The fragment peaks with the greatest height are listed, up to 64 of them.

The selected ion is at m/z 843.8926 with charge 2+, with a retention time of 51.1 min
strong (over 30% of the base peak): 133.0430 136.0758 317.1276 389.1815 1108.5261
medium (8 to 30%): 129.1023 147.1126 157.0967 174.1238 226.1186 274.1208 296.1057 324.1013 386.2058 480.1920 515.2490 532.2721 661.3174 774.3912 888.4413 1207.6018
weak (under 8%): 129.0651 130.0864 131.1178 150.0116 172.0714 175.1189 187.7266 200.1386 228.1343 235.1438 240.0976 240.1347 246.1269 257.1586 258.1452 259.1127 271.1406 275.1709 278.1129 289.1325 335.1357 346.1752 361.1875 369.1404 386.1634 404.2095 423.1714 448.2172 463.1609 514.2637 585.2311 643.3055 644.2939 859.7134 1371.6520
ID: (+43.01)-LC(+57.02)YVGYNIEQEQK 99%
Modified residues: carbamylation on the N-terminus and carbamidomethylation on C2; Elemental formula: C73H111N19O25S; Error: -0.8 ppm; Source protein: Actin-related protein 2 (ACTR2, P61160); Position in protein: 220-232; Species: Homo sapiens; Stretches of unproven order: G5-Y6
Annotation:
147.1126  y1
275.1709  y2
404.2095  y3
532.2721  y4
661.3174  y5
774.3912  y6
888.4413  y7
1108.5261  y9
1207.6018  y10
157.0967  b1
317.1276  b2
480.1920  b3
130.0864  y1-NH3
257.1586  y2-H2O
258.1452  y2-NH3
386.2058  y3-H2O
514.2637  y4-H2O
515.2490  y4-NH3
643.3055  y5-H2O
644.2939  y5-NH3
129.1023  a1
289.1325  a2
200.1386  int. NI-CO
228.1343  int. NI
278.1129  int. YN
296.1057  int. C(+57.02)Y-CO
324.1013  int. C(+57.02)Y
335.1357  int. GYN
386.1634  int. QEQ
423.1714  int. C(+57.02)YV
448.2172  int. GYNI
133.0430  imm. C(cam)
136.0758  imm. Y

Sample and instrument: Species of origin: Homo sapiens. Sample details: material: lung tissue; clinical group: lung squamous cell carcinoma tumor; method: label-free LC-MS/MS, Q Exactive, basic reversed-phase fractionation; fraction: bRPLC fraction 01. The peptides come from proteins digested with trypsin. Fragmentation method: HCD.